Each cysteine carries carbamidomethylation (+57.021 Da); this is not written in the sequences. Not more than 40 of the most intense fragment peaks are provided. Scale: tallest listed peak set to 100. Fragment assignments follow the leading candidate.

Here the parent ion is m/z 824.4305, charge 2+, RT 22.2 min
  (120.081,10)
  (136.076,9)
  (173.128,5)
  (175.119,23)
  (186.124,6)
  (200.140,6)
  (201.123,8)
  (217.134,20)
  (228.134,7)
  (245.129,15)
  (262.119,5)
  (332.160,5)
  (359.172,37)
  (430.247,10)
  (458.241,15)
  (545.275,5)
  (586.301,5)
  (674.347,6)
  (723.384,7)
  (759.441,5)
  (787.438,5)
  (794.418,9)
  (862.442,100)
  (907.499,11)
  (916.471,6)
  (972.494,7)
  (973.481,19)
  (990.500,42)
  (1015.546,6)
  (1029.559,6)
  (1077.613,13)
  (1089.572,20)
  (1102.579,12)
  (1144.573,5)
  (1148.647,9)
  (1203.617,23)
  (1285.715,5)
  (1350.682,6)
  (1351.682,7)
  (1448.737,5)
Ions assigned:
m/z 120.08: Imm-F
m/z 173.13: a2
m/z 175.12: y1
m/z 200.14: internal VQ-CO
m/z 201.12: b2
m/z 217.13: internal PF-CO
m/z 228.13: internal VQ
m/z 245.13: internal PF
m/z 262.12: internal FN
m/z 332.16: internal SPF
m/z 359.17: internal PFN
m/z 458.24: internal PFNV
m/z 586.30: internal PFNVQ
m/z 862.44: y7
m/z 972.49: y8-H2O
m/z 973.48: y8-NH3
m/z 990.50: y8
m/z 1089.57: y9
m/z 1144.57: b10
m/z 1203.62: y10
m/z 1350.68: y11
m/z 1351.68: y11 M+1
Sequence: ISPFNVQPFNTVER [very high, 99%]
Mods: none
Calculated monoisotopic mass: 1646.8417 Da
Explained intensity: 75%
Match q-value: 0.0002
Measured neutral mass: 1646.846 Da
Stretches of unproven order: I1-S2, P8-N10, T11-E13

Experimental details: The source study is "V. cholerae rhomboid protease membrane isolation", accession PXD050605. Taxonomy: Vibrio cholerae O1 biovar El Tor str. N16961. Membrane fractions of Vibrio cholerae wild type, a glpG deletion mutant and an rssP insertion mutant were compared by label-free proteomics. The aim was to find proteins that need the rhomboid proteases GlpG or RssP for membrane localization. Sample conditions: strain: N16961; material: membrane fraction; fraction: gel band 10. Proteins were digested with trypsin. Measured on Orbitrap Fusion Lumos.